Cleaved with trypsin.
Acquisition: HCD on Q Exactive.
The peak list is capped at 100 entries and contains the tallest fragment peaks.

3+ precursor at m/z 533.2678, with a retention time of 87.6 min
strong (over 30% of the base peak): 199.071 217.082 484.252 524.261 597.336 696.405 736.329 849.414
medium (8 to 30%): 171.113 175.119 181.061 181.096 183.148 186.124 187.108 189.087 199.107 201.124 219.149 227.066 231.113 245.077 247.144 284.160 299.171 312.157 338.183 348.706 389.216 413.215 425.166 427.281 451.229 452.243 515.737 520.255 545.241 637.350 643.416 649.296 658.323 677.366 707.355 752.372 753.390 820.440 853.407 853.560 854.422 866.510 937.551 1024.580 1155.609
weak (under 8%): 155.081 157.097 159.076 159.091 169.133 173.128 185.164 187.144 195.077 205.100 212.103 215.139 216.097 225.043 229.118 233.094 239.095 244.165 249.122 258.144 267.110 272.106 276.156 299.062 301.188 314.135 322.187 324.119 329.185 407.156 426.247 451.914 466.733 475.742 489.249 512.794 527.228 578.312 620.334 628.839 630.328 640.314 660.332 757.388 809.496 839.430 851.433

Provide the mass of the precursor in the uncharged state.
Mass (neutral) 1596.782 Da, computed as (m/z − 1.00728) × 3.

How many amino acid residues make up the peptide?
Residues: 15.

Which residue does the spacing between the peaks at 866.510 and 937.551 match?
For a gap of 71.041, the match is alanine (A), with residue mass 71.037.

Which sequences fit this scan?
EDPTMSAGLVIAHEK
Confidence: very strong, 99%
Could also be: none

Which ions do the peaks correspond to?
internal SAG: 216.10
a2: 217.08
b2-H2O: 227.07
b2: 245.08
y2-H2O: 258.14
y2: 276.16
y5 2+: 299.17
a3: 314.14
internal IAH: 322.19
b3-H2O: 324.12
internal SAGL: 329.19
y6 2+: 348.71
y3: 413.22
b4-H2O: 425.17
internal IAHE: 451.23
y13 3+: 451.91
y4: 484.25
y10 2+: 512.79
internal PTMSAG: 545.24
y11 2+: 578.31
y5: 597.34
y12 2+: 628.84
y13 2+: 677.37
y6: 696.41
y7: 809.50
y8: 866.51
y9: 937.55
y10: 1024.58